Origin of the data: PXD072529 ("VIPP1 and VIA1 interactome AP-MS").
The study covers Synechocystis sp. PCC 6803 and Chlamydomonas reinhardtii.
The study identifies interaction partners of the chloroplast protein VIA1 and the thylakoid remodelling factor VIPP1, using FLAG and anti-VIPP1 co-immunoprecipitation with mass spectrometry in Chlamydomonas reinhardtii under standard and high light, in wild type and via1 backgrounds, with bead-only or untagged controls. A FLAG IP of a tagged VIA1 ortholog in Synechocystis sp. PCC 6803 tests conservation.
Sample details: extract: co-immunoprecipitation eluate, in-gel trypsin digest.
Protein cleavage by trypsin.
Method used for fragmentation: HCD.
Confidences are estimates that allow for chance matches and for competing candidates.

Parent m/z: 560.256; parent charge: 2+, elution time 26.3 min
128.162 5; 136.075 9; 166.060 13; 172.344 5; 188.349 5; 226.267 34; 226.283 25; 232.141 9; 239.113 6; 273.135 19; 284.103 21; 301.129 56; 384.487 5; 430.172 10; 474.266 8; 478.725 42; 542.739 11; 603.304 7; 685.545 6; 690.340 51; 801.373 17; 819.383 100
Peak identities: y2 at 232.141; y4 at 474.266; y5 at 603.304; y6 at 690.340; y7 at 819.383; y8^2 at 478.725; b2 at 301.129; b3 at 430.172; y7-18 at 801.373; a2 at 273.135; immonium Y at 136.075
ID: YHESELEGR 0.99
Mods: none | Monoisotopic mass: 1118.4993 Da | Share of listed intensity explained: 71% | Backbone bonds with an ion: 6 of 8 | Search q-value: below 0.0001 | Residues the ladder does not order: L6-E7, G8-R9